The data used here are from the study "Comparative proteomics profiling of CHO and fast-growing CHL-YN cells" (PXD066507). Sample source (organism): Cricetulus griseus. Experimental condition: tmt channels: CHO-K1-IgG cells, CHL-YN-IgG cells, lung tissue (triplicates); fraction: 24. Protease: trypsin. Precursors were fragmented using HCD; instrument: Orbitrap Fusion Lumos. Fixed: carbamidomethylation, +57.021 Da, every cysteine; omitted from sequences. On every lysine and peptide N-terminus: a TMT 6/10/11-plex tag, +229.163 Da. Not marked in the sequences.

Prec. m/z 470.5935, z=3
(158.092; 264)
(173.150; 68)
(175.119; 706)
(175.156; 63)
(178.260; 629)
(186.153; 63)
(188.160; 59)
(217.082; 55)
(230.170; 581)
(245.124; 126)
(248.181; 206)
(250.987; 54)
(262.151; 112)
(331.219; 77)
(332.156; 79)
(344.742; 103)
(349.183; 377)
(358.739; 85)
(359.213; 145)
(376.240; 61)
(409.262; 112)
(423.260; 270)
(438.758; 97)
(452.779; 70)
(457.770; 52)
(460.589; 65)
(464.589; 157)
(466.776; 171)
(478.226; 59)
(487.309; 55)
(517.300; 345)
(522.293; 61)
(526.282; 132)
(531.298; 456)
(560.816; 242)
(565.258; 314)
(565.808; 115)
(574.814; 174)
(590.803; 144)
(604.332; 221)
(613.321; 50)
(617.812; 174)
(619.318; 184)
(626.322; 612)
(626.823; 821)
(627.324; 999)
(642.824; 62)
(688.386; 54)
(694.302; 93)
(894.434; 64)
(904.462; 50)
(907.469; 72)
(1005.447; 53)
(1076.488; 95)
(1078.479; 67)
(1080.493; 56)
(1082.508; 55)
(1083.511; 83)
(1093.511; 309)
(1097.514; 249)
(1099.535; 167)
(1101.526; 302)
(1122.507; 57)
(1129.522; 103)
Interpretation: EKESESSR [confident, 99%]
Mods: only the fixed ones | Calculated mass: 1408.7564 Da | Error: +1.6 ppm | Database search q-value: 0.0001
Peaks accounted for: 158.092 = y1-17 | 175.119 = y1 | 230.170 = tag ion | 245.124 = y2-17 | 262.151 = y2 | 331.219 = a1 | 332.156 = y3-17 | 349.183 = y3 | 358.739 = b2(2+) | 359.213 = b1 | 423.260 = b3(2+) | 457.770 = b4-18(2+) | 464.589 = prec-18(3+) | 466.776 = b4(2+) | 478.226 = y4 | 522.293 = b5-18(2+) | 526.282 = y7(2+) | 531.298 = b5(2+) | 565.258 = y5 | 565.808 = b6-18(2+) | 574.814 = b6(2+) | 694.302 = y6